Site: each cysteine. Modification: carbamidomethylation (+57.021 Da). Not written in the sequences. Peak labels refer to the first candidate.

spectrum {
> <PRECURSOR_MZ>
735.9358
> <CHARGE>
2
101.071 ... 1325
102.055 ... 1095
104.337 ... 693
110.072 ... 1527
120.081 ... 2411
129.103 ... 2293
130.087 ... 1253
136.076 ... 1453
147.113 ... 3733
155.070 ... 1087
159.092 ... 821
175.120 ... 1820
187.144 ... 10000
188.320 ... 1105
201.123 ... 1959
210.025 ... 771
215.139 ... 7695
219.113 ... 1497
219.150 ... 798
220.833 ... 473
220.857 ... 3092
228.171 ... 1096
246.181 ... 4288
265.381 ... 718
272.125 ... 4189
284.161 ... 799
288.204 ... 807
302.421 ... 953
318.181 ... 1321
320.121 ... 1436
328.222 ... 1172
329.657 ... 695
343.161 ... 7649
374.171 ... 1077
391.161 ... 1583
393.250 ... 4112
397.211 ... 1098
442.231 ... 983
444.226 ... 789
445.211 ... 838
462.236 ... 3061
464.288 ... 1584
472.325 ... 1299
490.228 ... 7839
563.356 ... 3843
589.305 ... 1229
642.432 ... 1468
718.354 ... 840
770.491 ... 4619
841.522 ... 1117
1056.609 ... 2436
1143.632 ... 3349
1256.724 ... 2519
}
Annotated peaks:
187.144  a2
215.139  b2
770.491  y8
1143.632  y12
1256.724  y13
1056.609  y11
175.120  y1
642.432  y6
472.325  y4
328.222  b3
841.522  y9
288.204  y2
Candidate sequences: {"TILSTNAGAGLAILR": 0.99}
Matched intensity: 33% | Bond coverage: 9 of 14 | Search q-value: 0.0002

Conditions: Protease: trypsin. The instrument in this experiment was Orbitrap Fusion. Processing: isotope clusters collapsed and converted to charge 1; other peaks left as measured.